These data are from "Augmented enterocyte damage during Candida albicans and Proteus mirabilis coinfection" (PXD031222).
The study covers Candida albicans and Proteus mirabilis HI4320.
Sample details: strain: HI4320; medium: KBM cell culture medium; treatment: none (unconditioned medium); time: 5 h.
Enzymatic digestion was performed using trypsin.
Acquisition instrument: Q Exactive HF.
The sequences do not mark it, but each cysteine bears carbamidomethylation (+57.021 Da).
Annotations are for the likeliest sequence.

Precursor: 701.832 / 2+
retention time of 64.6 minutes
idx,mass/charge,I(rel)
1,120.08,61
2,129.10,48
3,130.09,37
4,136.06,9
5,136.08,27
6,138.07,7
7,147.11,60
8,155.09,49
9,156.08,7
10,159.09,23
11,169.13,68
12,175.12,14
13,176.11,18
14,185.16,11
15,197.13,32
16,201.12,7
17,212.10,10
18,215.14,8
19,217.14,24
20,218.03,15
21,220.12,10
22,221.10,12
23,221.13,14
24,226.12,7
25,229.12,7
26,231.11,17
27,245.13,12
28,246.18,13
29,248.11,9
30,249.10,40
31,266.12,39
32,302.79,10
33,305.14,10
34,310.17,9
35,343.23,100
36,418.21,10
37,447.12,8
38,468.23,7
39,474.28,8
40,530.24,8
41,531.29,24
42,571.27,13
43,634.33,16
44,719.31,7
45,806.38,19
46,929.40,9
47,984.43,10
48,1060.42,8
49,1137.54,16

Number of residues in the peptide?
12 residues in total.

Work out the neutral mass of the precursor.
It comes to 1401.649 Da, via (m/z − 1.00728) × 2.

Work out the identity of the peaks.
120.08 = F immonium, 129.10 = y1-H2O, 130.09 = y1-NH3, 147.11 = y1, 159.09 = W immonium, 169.13 = internal-PV-CO, 197.13 = internal-PV, 246.18 = y2, 248.11 = b2-H2O, 249.10 = b2-NH3, 266.12 = b2, 343.23 = y3, 474.28 = y4, 531.29 = y5, 571.27 = b5, 929.40 = b8, 1060.42 = b9, 1137.54 = y10

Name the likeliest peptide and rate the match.
HQTGFWDGMPVK
ID confidence: 99%

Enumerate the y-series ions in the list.
y1, y2, y3, y4, y5 and y10.

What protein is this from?
Ribosomal protein uS12 methylthiotransferase RimO (rimO, B4F137, Proteus mirabilis), residues 205 to 216.

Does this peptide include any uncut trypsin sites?
None were missed.